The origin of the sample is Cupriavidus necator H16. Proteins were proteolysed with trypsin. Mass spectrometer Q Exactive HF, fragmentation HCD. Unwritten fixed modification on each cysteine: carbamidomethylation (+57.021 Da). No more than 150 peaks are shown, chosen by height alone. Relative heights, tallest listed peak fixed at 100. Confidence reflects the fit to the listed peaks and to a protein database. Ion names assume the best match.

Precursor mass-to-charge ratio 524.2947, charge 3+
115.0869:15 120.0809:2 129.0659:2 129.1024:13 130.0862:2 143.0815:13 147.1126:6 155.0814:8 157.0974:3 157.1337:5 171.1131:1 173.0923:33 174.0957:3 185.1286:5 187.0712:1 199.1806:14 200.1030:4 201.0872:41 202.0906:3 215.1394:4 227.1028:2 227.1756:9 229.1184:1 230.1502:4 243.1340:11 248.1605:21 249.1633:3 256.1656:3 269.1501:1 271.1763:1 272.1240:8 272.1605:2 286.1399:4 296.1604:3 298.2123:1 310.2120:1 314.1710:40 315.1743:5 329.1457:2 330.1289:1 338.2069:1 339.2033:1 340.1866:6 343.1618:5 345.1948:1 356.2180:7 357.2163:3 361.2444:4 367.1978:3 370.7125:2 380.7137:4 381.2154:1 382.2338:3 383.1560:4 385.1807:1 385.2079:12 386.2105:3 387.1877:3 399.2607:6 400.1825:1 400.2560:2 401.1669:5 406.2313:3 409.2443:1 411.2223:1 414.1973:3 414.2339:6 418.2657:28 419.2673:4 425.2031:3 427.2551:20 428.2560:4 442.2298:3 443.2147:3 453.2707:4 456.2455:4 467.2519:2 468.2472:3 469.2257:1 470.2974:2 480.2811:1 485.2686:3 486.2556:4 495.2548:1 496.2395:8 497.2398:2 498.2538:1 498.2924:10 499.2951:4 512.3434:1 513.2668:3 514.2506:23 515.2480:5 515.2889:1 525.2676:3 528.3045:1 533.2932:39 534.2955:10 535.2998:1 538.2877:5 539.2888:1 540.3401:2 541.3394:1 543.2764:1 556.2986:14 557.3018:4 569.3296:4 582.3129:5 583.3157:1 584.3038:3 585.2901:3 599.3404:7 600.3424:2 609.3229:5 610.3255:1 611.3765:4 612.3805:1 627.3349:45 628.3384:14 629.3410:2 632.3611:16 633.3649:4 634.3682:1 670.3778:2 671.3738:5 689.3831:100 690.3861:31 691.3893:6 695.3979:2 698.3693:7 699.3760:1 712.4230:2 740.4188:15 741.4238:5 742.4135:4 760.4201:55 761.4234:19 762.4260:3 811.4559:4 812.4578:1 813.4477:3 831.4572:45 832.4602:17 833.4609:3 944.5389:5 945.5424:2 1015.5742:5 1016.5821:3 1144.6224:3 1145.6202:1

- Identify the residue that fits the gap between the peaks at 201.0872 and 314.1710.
  Measured gap 113.0838 versus residue mass 113.0841: a match to leucine or isoleucine (L/I).

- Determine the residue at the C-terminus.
  Residue: lysine (K).

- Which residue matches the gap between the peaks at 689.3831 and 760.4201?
  Here the gap is 71.0370, a match for alanine (A) with its residue mass of 71.0371.

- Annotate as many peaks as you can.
  int(AA-CO)	115.0869
int(AG)	129.0659
y1-H2O+	129.1024
y1-NH3+	130.0862
int(AA)	143.0815
y1+	147.1126
int(GV)	157.0974
int(AI-CO)	157.1337
int(GL)	171.1131
a2+	173.0923
a2+ 13C	174.0957
int(AI)	185.1286
int(LI-CO)	199.1806
int(AAG)	200.1030
b2+	201.0872
b2+ 13C	202.0906
int(LT)	215.1394
int(LI)	227.1756
y2-H2O+	230.1502
int(EL)	243.1340
y2+	248.1605
y2+ 13C	249.1633
int(AIA)	256.1656
int(GVD)	272.1240
int(GLT)	272.1605
int(DGL)	286.1399
b3-H2O+	296.1604
b3+	314.1710
b3+ 13C	315.1743
int(GVDG)	329.1457
int(ELI-H2O)	338.2069
int(AGVD)	343.1618
y7++	345.1948
int(ELI)	356.2180
y3+	361.2444
y8++	380.7137
y8++ 13C	381.2154
int(EAIA)	385.2079
int(EAIA) 13C	386.2105
int(DGLT)	387.1877
a4+	399.2607
y4-H2O+	400.2560
b4-H2O+	409.2443
y4+	418.2657
y4+ 13C	419.2673
b4+	427.2551
b4+ 13C	428.2560
a5+	528.3045
y5+	533.2932
y5+ 13C	534.2955
y5+ 13C2	535.2998
b5-H2O+	538.2877
b5-H2O+ 13C	539.2888
b5+	556.2986
b5+ 13C	557.3018
a6+	599.3404
a6+ 13C	600.3424
b6-H2O+	609.3229
b6-H2O+ 13C	610.3255
b6+	627.3349
b6+ 13C	628.3384
b6+ 13C2	629.3410
y6+	632.3611
y6+ 13C	633.3649
y6+ 13C2	634.3682
y7-H2O+	671.3738
y7+	689.3831
y7+ 13C	690.3861
y7+ 13C2	691.3893
a7+	712.4230
b7+	740.4188
b7+ 13C	741.4238
y8-H2O+	742.4135
y8+	760.4201
y8+ 13C	761.4234
y8+ 13C2	762.4260
b8+	811.4559
b8+ 13C	812.4578
y9-H2O+	813.4477
y9+	831.4572
y9+ 13C	832.4602
y9+ 13C2	833.4609
y10+	944.5389
y10+ 13C	945.5424
y11+	1015.5742
y11+ 13C	1016.5821
y12+	1144.6224
y12+ 13C	1145.6202

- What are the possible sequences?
  AELIEAIAAGVDGLTK
Assignment confidence: 0.99

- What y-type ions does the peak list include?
  y1, y2, y3, y4, y5, y6, y7, y8, y9, y10, y11 and y12.